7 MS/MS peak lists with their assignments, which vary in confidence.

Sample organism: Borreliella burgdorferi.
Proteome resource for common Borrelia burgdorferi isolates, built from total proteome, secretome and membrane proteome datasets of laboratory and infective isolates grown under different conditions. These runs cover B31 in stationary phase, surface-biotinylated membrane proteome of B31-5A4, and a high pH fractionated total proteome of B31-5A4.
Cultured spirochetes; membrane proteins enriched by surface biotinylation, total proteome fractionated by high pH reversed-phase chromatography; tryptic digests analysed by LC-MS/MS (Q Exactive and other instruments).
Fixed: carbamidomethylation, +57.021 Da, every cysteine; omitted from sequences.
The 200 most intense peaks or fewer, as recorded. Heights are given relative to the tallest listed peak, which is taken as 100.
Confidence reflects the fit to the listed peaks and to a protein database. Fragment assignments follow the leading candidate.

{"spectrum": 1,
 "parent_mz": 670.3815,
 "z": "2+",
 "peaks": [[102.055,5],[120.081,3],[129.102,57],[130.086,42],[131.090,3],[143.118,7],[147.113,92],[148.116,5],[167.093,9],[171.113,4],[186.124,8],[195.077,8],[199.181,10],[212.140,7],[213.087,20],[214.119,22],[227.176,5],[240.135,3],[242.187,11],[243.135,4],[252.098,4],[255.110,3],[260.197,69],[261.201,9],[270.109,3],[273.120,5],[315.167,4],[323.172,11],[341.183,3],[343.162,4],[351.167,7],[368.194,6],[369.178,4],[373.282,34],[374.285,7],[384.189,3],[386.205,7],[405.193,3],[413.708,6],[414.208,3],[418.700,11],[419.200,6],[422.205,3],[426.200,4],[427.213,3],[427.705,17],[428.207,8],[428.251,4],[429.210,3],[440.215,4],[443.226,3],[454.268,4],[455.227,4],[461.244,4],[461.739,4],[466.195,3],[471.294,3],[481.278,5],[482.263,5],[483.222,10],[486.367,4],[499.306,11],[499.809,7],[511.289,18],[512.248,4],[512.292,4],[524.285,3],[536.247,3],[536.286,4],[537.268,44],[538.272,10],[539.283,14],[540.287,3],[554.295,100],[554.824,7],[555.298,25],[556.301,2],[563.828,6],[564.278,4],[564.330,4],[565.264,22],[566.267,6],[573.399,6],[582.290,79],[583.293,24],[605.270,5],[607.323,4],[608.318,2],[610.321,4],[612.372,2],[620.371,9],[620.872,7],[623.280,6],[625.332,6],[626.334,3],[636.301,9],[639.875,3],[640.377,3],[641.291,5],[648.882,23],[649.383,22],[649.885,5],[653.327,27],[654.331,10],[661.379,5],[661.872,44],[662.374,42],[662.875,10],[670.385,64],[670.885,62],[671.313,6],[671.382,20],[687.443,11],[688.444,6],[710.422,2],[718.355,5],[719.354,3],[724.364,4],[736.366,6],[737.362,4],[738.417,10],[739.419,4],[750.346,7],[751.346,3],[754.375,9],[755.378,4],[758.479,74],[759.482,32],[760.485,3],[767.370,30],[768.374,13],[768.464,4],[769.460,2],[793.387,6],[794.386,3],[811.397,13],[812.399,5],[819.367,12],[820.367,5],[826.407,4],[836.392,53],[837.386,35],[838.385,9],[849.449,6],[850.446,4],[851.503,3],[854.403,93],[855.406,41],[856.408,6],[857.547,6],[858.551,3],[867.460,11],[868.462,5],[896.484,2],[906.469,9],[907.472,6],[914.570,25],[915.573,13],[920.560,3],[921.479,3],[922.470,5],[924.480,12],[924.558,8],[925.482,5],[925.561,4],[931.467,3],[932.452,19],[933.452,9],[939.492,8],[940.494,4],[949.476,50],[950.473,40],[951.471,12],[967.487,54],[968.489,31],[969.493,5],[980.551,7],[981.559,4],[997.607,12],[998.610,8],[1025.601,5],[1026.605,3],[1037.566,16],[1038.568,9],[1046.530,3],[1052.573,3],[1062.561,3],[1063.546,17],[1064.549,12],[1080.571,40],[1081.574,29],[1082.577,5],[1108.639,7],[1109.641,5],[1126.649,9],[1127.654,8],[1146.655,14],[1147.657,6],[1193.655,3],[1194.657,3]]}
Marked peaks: no ion series assigned
Peptide call: unidentified

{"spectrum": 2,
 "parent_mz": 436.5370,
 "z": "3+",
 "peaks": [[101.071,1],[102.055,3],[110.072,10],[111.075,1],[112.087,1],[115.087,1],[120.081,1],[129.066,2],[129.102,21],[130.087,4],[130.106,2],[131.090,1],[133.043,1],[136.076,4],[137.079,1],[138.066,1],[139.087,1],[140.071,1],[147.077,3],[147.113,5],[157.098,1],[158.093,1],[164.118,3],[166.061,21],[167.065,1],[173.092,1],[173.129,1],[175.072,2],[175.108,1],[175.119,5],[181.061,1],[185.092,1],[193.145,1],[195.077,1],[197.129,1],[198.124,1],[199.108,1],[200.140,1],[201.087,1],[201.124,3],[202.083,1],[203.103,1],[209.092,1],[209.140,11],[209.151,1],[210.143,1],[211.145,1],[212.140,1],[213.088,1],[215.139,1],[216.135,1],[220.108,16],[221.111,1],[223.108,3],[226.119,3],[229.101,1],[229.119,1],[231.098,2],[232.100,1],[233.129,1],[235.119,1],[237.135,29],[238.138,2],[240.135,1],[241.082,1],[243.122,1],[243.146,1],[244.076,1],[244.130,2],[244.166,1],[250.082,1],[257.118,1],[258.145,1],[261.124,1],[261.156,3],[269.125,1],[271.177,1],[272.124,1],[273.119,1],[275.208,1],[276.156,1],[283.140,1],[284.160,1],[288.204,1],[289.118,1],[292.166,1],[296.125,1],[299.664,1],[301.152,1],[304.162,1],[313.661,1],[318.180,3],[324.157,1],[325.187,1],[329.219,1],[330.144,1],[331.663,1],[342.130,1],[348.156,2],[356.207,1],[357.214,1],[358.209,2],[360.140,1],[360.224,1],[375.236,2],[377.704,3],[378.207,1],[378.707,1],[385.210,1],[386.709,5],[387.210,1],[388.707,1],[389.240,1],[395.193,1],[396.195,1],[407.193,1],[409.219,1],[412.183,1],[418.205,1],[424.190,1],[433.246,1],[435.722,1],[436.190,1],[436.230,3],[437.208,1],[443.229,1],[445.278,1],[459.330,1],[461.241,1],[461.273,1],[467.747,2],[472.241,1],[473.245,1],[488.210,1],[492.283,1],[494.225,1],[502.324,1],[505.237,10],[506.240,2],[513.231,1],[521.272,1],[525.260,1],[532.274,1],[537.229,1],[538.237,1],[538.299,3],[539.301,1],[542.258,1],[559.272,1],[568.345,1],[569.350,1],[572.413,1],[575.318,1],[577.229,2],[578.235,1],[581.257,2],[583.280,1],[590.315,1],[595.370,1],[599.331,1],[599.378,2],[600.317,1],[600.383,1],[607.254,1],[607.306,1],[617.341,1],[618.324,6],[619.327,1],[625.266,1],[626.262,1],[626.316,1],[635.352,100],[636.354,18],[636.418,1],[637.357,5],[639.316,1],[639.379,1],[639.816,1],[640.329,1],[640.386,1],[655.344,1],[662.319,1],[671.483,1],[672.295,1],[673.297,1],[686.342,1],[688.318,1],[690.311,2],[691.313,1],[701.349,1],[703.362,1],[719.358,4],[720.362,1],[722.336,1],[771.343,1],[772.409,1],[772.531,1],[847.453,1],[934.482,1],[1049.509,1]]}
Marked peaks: no ion series assigned
Peptide call: not identified

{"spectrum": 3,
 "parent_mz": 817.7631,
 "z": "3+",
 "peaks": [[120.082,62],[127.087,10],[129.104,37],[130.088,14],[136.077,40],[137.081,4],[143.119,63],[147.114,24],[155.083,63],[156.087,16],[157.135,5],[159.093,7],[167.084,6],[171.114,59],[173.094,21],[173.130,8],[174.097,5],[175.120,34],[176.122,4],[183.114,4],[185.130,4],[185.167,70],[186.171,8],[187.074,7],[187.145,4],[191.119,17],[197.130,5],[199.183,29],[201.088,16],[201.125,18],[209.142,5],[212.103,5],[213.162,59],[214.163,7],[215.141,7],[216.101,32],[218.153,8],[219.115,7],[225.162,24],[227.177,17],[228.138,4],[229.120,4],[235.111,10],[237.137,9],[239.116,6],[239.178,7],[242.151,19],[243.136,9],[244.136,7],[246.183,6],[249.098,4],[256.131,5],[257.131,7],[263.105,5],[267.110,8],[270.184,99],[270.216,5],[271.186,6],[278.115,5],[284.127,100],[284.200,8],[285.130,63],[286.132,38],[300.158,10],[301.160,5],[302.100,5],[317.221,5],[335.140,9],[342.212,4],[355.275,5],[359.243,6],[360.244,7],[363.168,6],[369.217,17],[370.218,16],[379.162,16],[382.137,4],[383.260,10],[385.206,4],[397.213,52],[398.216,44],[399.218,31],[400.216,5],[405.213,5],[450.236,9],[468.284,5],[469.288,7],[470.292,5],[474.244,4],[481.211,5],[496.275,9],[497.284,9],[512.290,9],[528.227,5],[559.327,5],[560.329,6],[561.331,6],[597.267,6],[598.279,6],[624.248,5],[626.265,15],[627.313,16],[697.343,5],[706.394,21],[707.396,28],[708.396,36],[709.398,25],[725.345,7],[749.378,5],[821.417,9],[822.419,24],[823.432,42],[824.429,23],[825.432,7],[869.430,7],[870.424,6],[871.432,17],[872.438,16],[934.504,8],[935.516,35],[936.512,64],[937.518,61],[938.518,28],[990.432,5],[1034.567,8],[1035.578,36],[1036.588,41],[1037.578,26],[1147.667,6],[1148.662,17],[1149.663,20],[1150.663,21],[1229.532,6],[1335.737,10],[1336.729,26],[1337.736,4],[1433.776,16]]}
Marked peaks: no ion series assigned
Peptide call: no peptide assigned

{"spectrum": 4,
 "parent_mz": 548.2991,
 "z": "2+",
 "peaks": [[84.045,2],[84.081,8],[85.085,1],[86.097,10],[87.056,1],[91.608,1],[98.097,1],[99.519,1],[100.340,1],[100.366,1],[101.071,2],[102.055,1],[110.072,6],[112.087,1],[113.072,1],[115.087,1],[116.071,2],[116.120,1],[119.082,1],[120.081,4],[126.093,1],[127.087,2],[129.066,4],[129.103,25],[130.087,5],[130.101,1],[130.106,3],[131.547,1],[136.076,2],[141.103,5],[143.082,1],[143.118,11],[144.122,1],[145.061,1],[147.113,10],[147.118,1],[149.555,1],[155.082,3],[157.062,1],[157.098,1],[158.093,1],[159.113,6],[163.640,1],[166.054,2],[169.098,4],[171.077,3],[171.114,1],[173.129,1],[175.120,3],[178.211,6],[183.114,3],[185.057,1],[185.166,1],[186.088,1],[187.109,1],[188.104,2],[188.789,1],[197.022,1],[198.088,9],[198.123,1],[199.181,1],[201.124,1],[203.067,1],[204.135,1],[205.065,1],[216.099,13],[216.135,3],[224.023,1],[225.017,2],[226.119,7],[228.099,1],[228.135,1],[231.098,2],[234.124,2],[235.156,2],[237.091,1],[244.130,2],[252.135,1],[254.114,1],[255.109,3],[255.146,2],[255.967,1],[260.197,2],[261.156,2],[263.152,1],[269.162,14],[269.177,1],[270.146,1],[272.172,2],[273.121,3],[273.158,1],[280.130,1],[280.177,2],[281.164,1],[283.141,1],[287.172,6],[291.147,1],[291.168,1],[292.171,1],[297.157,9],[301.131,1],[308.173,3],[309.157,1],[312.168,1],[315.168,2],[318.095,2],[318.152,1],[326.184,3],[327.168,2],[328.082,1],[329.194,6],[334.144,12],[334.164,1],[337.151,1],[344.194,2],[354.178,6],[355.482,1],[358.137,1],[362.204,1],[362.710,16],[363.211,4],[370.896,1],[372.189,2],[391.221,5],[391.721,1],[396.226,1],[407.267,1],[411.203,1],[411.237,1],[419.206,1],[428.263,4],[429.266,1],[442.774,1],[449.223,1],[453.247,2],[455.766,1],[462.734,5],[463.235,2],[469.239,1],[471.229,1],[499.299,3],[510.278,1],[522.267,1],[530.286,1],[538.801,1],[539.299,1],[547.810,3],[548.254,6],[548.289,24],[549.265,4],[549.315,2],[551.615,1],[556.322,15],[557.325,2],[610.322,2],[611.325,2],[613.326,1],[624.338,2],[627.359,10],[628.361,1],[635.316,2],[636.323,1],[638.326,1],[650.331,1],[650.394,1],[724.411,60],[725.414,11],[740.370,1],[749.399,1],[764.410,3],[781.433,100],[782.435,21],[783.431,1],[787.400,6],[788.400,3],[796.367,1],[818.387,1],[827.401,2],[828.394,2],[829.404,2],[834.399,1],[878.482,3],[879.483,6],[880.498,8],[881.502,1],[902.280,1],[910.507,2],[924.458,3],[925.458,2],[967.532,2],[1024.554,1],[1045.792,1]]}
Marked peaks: no ion series assigned
Peptide call: unknown

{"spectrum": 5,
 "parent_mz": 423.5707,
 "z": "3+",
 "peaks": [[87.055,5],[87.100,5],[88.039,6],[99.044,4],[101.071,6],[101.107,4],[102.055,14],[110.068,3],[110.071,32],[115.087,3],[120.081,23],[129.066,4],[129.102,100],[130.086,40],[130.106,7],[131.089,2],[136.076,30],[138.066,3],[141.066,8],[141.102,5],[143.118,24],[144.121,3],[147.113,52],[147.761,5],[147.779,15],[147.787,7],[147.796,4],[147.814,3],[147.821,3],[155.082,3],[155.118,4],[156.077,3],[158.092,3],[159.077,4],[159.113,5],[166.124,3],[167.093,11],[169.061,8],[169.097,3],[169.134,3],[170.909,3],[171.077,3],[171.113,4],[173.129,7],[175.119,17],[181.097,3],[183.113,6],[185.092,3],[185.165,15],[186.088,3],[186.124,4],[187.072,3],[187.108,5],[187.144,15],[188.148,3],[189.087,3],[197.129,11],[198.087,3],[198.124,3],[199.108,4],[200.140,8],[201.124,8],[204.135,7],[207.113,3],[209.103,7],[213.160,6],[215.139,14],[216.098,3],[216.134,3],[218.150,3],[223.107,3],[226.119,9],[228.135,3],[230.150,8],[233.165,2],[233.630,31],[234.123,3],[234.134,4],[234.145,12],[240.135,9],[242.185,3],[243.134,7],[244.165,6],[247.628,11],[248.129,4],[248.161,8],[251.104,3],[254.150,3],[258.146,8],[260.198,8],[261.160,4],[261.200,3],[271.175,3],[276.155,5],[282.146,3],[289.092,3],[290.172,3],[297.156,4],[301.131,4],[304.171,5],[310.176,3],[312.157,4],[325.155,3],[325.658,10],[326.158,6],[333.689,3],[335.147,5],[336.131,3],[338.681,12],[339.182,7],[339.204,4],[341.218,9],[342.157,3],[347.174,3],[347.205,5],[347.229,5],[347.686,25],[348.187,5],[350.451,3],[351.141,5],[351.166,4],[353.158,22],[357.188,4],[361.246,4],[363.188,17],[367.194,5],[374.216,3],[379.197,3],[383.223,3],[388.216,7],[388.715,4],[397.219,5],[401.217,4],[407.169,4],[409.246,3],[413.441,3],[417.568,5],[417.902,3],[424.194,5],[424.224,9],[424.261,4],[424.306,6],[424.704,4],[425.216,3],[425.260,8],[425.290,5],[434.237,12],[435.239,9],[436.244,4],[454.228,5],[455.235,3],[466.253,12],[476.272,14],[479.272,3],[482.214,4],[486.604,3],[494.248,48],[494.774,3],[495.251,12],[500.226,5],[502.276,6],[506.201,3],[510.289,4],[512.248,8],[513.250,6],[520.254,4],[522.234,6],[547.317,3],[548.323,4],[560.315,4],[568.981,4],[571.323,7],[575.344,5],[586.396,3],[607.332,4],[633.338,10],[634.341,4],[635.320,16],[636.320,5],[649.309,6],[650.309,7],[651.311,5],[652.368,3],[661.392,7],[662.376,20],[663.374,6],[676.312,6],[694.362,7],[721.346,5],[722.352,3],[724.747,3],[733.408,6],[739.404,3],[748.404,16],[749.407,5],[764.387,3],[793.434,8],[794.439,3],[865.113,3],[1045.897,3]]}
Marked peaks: y1+ (147.113); y2+ (260.198); y3+ (347.229); y4+ (476.272); y9+++ (357.188); b2+ (200.140); b7++ (397.219); y1-H2O+ (129.102); y1-NH3+ (130.086); y2-H2O+ (242.185); b2-NH3+ (183.113); a1+ (101.107); precursor-H2O+++ (417.568); imm(E) (102.055); y1-H2O+ iso1 (130.106); y1-NH3+ iso1 (131.089); y2+ iso1 (261.200); precursor-H2O+++ iso1 (417.902)
Peptide call: KASLIS[Phospho]LESLK
Confidence: about even
Close rivals: KAS[Phospho]LISLESLK - about even
Too few site-determining ions to place the modification firmly.

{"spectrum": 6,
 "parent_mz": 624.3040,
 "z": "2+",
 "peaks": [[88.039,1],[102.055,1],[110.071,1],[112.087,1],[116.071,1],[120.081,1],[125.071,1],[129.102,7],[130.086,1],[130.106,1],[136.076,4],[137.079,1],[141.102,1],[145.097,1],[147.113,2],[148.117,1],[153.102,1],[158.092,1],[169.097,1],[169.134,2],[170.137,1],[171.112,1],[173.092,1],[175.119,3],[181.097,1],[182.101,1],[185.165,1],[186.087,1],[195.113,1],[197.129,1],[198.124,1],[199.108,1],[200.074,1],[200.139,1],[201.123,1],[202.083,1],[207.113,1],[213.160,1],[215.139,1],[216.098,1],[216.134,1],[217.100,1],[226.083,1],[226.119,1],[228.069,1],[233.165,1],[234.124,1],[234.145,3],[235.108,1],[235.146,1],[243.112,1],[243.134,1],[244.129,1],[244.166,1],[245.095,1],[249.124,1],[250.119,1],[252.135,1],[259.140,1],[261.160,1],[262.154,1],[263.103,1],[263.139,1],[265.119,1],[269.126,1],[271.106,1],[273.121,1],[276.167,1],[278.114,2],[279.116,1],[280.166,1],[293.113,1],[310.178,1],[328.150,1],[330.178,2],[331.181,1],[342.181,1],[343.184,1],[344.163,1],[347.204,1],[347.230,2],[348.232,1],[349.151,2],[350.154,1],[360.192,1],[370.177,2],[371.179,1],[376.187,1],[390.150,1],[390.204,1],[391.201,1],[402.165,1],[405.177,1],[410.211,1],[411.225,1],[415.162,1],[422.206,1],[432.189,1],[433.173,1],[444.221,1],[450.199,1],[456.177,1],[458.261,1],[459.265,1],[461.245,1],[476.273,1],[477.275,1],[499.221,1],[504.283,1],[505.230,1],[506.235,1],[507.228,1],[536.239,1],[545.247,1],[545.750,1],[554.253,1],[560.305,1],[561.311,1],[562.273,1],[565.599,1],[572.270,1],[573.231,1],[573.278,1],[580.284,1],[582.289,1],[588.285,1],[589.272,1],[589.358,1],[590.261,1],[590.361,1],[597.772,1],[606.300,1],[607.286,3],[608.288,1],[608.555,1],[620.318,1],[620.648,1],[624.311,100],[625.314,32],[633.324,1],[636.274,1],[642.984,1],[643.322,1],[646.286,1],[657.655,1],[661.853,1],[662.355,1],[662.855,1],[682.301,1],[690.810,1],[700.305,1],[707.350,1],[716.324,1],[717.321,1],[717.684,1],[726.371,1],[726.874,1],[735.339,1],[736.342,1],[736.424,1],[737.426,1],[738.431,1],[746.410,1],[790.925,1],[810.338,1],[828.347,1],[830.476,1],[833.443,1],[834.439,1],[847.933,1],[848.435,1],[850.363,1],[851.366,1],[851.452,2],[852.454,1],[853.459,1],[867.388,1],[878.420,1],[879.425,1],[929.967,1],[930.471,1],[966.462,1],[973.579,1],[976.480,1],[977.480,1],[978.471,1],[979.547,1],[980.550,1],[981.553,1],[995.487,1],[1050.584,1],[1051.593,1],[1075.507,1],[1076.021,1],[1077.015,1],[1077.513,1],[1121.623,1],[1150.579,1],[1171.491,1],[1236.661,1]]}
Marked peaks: y1+ (147.113); y2+ (234.145); y4+ (476.273); y5+ (589.358); y7+ (851.452); y1-H2O+ (129.102); y1-NH3+ (130.086); y2-H2O+ (216.134); y4-H2O+ (458.261); y7-H2O+ (833.443); b8-NH3++ (499.221); imm(D) (88.039); imm(E) (102.055); imm(F) (120.081); y1-H2O+ iso1 (130.106); y1+ iso1 (148.117); y2+ iso1 (235.146); y4-H2O+ iso1 (459.265); y4+ iso1 (477.275); y5+ iso1 (590.361); y7+ iso1 (852.454); y7+ iso2 (853.459)
Peptide call: KT[Phospho]SFDLLESK
Confidence: more likely than not
Close rivals: KTS[Phospho]FDLLESK - less likely
Too few site-determining ions to place the modification firmly.

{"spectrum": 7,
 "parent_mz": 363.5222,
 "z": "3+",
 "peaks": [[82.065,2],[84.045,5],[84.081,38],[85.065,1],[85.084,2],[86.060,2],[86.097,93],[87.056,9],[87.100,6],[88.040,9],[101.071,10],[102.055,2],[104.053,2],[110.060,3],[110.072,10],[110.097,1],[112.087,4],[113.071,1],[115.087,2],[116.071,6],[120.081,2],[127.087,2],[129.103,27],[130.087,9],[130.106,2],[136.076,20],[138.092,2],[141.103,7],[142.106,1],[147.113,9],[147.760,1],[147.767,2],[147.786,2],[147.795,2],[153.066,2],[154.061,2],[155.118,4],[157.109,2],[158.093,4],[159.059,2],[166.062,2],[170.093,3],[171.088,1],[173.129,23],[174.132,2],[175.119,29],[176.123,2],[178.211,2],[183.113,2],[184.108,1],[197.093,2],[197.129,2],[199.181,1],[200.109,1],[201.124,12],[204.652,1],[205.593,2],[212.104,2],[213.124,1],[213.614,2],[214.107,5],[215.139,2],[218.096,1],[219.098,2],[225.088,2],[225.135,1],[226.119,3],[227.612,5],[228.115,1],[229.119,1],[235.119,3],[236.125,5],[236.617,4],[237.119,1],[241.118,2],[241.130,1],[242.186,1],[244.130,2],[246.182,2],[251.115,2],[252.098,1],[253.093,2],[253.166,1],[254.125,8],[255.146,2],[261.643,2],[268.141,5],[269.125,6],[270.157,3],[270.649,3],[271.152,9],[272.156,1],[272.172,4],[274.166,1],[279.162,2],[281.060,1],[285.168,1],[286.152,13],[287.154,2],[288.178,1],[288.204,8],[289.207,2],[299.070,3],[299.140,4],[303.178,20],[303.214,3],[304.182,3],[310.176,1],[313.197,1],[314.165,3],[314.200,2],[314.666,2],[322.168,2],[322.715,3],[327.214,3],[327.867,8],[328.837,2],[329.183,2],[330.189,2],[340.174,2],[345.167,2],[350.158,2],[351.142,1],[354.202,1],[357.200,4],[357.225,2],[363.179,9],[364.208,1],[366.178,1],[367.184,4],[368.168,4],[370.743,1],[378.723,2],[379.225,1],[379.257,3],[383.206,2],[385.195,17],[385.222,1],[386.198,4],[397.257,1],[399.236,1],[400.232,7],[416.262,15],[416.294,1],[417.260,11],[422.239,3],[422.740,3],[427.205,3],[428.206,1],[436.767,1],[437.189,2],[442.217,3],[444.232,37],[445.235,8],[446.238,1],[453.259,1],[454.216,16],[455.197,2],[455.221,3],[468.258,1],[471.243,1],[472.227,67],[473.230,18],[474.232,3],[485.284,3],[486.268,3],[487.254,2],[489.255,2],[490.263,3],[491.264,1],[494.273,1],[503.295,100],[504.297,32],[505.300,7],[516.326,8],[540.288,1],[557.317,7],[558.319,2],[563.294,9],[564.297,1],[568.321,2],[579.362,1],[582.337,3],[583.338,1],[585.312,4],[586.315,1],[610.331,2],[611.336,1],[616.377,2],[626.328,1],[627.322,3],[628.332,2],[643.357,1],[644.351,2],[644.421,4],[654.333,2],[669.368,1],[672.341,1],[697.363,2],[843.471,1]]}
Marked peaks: y1+ (175.119); y2+ (288.204); y3+ (416.262); y4+ (503.295); b2+ (242.186); y1-H2O+ (157.109); y1-NH3+ (158.093); y3-NH3+ (399.236); y4-H2O+ (485.284); y4-NH3+ (486.268); y7-NH3++ (472.227); int SQI (329.183); imm(Q-NH3) (84.045); imm(K-NH3) (84.081); imm(L/I) (86.097); imm(Q) (101.071); imm(R-NH3) (112.087); imm(Y) (136.076); imm(K-NH3) iso1 (85.084); imm(L/I) iso1 (87.100); y1+ iso1 (176.123); y2+ iso1 (289.207); y4+ iso1 (504.297); y4+ iso2 (505.300)
Peptide call: KLTY[Phospho]SQIR
Confidence: highly likely
Close rivals: KLT[Phospho]YSQIR - less likely
Too few site-determining ions to place the modification firmly.
Mass error: +1.9 ppm